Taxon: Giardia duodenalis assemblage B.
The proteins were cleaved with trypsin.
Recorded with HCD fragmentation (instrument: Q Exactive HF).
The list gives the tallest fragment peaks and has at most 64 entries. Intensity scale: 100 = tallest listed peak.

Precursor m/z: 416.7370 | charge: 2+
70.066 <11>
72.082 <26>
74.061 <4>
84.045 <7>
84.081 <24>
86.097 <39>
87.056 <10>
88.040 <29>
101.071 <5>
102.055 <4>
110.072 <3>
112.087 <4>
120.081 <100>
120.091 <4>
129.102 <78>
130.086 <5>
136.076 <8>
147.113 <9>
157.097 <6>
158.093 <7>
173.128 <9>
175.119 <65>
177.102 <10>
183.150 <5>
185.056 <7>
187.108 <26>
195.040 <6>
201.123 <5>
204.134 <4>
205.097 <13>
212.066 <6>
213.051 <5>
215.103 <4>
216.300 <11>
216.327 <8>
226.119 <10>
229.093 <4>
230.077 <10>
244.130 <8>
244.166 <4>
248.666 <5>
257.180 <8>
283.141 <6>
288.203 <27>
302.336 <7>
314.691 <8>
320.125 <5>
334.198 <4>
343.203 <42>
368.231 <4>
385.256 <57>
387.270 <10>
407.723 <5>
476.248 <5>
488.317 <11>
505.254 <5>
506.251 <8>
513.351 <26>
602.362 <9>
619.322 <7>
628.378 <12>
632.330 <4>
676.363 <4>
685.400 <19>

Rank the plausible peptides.
FGDKPIR (prob. 0.99)

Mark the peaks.
175.119 -> y_1 | 288.203 -> y_2 | 385.256 -> y_3 | 513.351 -> y_4 | 257.180 -> y_4++ | 628.378 -> y_5 | 314.691 -> y_5++ | 685.400 -> y_6 | 343.203 -> y_6++ | 205.097 -> b_2 | 320.125 -> b_3 | 158.093 -> y_1-NH3 | 368.231 -> y_3-NH3 | 248.666 -> y_4-NH3++ | 334.198 -> y_6-H2O++ | 177.102 -> a_2 | 244.130 -> int DK | 70.066 -> imm(P) | 84.081 -> imm(K-NH3) | 86.097 -> imm(L/I) | 88.040 -> imm(D) | 112.087 -> imm(R-NH3) | 120.081 -> imm(F)

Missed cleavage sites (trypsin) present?
No missed sites.

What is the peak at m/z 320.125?
m/z 320.125 is due to b_3, that is, the first 3 residues (FGD), charge 1+.

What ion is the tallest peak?
At m/z 120.081 the ion is imm(F), which denotes the immonium ion of phenylalanine.